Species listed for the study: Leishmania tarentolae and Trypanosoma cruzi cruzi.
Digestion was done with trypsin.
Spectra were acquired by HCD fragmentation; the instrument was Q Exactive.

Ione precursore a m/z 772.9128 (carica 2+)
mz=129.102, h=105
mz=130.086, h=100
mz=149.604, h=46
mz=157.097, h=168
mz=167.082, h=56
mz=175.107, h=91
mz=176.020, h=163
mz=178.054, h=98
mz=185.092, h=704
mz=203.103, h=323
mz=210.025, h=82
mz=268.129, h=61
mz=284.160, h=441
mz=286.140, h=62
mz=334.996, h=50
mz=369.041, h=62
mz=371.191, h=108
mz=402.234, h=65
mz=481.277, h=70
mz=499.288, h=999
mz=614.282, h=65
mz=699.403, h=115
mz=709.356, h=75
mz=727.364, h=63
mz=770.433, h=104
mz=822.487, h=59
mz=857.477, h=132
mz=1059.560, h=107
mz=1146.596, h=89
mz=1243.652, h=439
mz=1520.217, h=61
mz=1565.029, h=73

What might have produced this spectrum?
1. TTVPSTTSASLPPSAK 99%

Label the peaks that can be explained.
402.234 [y4], 499.288 [y5], 699.403 [y7], 770.433 [y8], 857.477 [y9], 1059.560 [y11], 1146.596 [y12], 1243.652 [y13], 203.103 [b2], 129.102 [y1-18], 130.086 [y1-17], 481.277 [y5-18], 185.092 [b2-18], 284.160 [b3-18], 175.107 [a2], 268.129 [PST-18 internal], 286.140 [PST internal]

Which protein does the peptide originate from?
tRNA/rRNA methyltransferase SpoU type domain-containing protein (LtaPh_2418100, A0A640KIY7, Leishmania tarentolae), residues 245 to 260.

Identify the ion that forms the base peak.
m/z 499.288 is due to y5, that is, the last 5 residues (PPSAK), charge 1+.